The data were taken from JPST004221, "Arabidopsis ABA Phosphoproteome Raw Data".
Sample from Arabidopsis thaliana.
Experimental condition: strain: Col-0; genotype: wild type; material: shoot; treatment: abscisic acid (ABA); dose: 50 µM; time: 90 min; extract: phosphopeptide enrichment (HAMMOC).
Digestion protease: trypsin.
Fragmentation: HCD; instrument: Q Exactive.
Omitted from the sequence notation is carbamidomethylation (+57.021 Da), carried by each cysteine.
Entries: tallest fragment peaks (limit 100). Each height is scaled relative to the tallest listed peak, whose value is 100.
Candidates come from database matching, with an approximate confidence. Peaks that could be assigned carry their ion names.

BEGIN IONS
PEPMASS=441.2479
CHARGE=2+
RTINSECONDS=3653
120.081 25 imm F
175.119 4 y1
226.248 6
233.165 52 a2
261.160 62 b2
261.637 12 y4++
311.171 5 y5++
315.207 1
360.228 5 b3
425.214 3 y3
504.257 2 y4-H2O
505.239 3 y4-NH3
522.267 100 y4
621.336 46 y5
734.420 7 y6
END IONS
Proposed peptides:
  FLVPSYR | 0.99
PTMs: none | Elemental formula: C43H64N10O10 | Precursor error: +0.6 ppm | Bond coverage: 5 of 6 | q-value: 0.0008 | Precursor neutral mass: 880.481 Da | Residues the ladder does not order: S5-Y6